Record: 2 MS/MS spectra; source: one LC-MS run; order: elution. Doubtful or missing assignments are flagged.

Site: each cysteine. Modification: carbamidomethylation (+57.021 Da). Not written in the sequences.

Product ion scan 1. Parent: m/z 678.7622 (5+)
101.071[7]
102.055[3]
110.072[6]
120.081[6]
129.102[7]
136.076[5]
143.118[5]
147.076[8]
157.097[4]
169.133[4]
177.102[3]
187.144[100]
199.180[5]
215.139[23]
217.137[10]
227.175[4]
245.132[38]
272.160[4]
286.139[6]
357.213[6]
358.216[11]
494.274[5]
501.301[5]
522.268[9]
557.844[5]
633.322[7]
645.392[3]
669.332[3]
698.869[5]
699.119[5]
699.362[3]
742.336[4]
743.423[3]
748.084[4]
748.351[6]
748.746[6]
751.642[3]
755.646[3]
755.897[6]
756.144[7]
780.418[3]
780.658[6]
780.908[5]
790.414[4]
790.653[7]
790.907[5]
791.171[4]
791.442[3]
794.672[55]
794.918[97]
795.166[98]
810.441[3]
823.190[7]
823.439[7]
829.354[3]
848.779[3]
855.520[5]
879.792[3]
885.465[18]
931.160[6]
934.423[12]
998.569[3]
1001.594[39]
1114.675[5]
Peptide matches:
1. TLGVEVHPLVFHTNRGPIKFNVWDTAGQEK	0.60
2. another sequence or form	0.40
Interpreted peaks:
101.071[7] (immonium Q)
102.055[3] (immonium E)
110.072[6] (immonium H)
120.081[6] (immonium F)
129.102[7] (y1-H2O)
136.076[5] (?)
143.118[5] (?)
147.076[8] (?)
157.097[4] (?)
169.133[4] (?)
177.102[3] (?)
187.144[100] (a2)
199.180[5] (?)
215.139[23] (b2)
217.137[10] (?)
227.175[4] (?)
245.132[38] (?)
272.160[4] (b3)
286.139[6] (int(GVE))
357.213[6] (?)
358.216[11] (?)
494.274[5] (?)
501.301[5] (?)
522.268[9] (?)
557.844[5] (?)
633.322[7] (y6)
645.392[3] (?)
669.332[3] (?)
698.869[5] (?)
699.119[5] (?)
699.362[3] (?)
742.336[4] (?)
743.423[3] (?)
748.084[4] (?)
748.351[6] (y7)
748.746[6] (?)
751.642[3] (?)
755.646[3] (?)
755.897[6] (?)
756.144[7] (?)
780.418[3] (?)
780.658[6] (?)
780.908[5] (?)
790.414[4] (?)
790.653[7] (?)
790.907[5] (?)
791.171[4] (?)
791.442[3] (?)
794.672[55] (?)
794.918[97] (?)
795.166[98] (?)
810.441[3] (?)
823.190[7] (?)
823.439[7] (?)
829.354[3] (?)
848.779[3] (?)
855.520[5] (?)
879.792[3] (?)
885.465[18] (y23+++)
931.160[6] (y24+++)
934.423[12] (y8)
998.569[3] (?)
1001.594[39] (?)
1114.675[5] (?)

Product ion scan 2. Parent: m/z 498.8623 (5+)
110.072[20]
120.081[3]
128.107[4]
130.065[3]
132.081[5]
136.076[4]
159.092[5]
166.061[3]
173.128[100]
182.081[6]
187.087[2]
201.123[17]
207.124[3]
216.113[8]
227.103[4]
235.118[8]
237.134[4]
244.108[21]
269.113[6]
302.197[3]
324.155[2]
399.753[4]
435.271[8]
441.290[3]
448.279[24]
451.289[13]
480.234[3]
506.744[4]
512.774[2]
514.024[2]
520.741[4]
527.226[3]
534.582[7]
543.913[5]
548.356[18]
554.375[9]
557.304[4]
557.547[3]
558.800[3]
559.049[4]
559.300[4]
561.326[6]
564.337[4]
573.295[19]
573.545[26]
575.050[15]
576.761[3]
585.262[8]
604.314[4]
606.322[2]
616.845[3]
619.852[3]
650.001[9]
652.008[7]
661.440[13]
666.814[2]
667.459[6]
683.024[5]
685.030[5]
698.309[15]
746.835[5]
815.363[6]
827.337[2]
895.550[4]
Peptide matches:
1. SLGWVHYM(+15.99)IHEPEPHILLFR	0.99
Chemical formula: C118H172N30O28S; Matched intensity: 57%; Cleavages seen: 10 of 19
Interpreted peaks:
110.072[20] (immonium H)
120.081[3] (immonium F)
128.107[4] (?)
130.065[3] (?)
132.081[5] (?)
136.076[4] (immonium Y)
159.092[5] (immonium W)
166.061[3] (?)
173.128[100] (a2)
182.081[6] (?)
187.087[2] (?)
201.123[17] (b2)
207.124[3] (int(PH-CO))
216.113[8] (int(GW-CO))
227.103[4] (int(EP))
235.118[8] (int(PH))
237.134[4] (int(VH))
244.108[21] (int(GW))
269.113[6] (?)
302.197[3] (?)
324.155[2] (int(PEP))
399.753[4] (y6++)
435.271[8] (y3)
441.290[3] (?)
448.279[24] (y7++)
451.289[13] (?)
480.234[3] (int(GWVH))
506.744[4] (?)
512.774[2] (?)
514.024[2] (?)
520.741[4] (?)
527.226[3] (int(M(+15.99)IHE))
534.582[7] (?)
543.913[5] (?)
548.356[18] (y4)
554.375[9] (?)
557.304[4] (?)
557.547[3] (?)
558.800[3] (?)
559.049[4] (?)
559.300[4] (?)
561.326[6] (y9++)
564.337[4] (?)
573.295[19] (?)
573.545[26] (?)
575.050[15] (?)
576.761[3] (?)
585.262[8] (?)
604.314[4] (y14+++)
606.322[2] (?)
616.845[3] (y10-H2O++)
619.852[3] (?)
650.001[9] (y15+++)
652.008[7] (?)
661.440[13] (y5)
666.814[2] (?)
667.459[6] (?)
683.024[5] (y16+++)
685.030[5] (?)
698.309[15] (?)
746.835[5] (?)
815.363[6] (?)
827.337[2] (?)
895.550[4] (y7)

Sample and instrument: Species of origin: Homo sapiens. Recorded for this sample: strain: Jurkat; extract: K-GG peptide immunoprecipitation; method: SILAC triple labelling (light/medium/heavy), basic reversed-phase fractionation; fraction: basic reversed-phase fraction 1. MS/MS fragmentation: HCD.